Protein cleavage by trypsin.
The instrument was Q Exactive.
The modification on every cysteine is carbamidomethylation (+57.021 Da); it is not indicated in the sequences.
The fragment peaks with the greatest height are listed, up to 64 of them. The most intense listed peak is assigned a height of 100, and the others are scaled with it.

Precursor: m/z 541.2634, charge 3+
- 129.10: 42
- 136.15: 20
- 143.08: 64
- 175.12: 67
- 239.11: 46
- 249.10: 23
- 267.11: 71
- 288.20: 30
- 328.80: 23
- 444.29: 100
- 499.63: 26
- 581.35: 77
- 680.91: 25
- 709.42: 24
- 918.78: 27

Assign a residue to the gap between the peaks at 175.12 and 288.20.
The residue matching the gap of 113.08 is leucine or isoleucine (L/I), residue mass 113.08.

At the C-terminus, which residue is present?
R = arginine.

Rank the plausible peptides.
HEM[Oxidation]QLEEQHGVLR - confident, 99%

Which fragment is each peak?
y1 at 175.12 | y2 at 288.20 | y4 at 444.29 | y5 at 581.35 | y6 at 709.42 | b2 at 267.11 | b2-H2O at 249.10 | a2 at 239.11

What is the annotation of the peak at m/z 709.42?
The peak at m/z 709.42 belongs to y6, i.e. the last 6 residues (QHGVLR), charge 1+.

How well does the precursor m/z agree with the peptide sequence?
Compared with the calculated m/z (541.2632), the error amounts to +0.3 ppm.

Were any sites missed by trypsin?
The peptide contains none.